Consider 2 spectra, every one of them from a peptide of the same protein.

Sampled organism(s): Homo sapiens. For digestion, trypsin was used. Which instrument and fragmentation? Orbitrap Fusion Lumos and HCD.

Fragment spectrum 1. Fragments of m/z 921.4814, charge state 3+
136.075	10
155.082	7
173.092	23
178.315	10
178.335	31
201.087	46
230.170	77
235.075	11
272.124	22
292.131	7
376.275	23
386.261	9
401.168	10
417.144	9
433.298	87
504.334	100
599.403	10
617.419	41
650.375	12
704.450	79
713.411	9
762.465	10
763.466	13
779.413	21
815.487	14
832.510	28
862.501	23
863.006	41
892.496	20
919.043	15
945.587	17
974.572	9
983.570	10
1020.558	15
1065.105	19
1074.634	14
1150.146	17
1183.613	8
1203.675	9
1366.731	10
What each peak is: y1+ (376.275) | y2+ (433.298) | y3+ (504.334) | y4+ (617.419) | y5+ (704.450) | y6+ (832.510) | y7+ (945.587) | y8+ (1074.634) | y9+ (1203.675) | y10+ (1366.731) | y11++ (862.501) | y12++ (919.043) | b2+ (201.087) | b3+ (272.124) | b4+ (401.168) | y4-H2O+ (599.403) | y6-NH3+ (815.487) | a2+ (173.092) | internal SM(+15.99) (235.075) | internal YQ (292.131) | internal K(+229.16)YE (650.375) | internal YQIK(+229.16) (762.465) | internal K(+229.16)YEE (779.413) | Y immonium (136.075) | whole tag (230.170) | y11++ M+1 (863.006)
Peptide matches: {"AEAESM(+15.99)YQIK(+229.16)YEELQSLAGK(+229.16)": 0.99}

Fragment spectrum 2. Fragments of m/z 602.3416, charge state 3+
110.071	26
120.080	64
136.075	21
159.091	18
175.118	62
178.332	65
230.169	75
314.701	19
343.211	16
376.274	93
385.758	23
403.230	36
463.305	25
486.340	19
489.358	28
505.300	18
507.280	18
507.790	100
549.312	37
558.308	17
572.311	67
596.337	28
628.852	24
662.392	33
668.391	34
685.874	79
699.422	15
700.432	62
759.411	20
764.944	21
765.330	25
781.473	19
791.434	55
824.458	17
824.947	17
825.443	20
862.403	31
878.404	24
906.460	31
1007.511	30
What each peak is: y1+ (175.118) | y4+ (549.312) | y5+ (662.392) | y6+ (791.434) | y7+ (906.460) | y8+ (1007.511) | b3++ (314.701) | b4++ (343.211) | b7++ (507.790) | b8++ (572.311) | b9++ (628.852) | b10++ (685.874) | b11++ (759.411) | b4-NH3+ (668.391) | b5-NH3+ (781.473) | precursor-H2O+++ (596.337) | F immonium (120.080) | whole tag (230.169)
Peptide matches: {"(+229.16)-RLEGLTDEINFLR": 0.99}

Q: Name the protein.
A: Keratin, type II cytoskeletal 8 (KRT8, P05787).

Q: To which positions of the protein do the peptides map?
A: RLEGLTDEINFLR (213-225), AEAESMYQIKYEELQSLAGK (276-295).

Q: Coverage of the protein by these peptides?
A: The coverage comes to 33 of 483 residues, or 7%.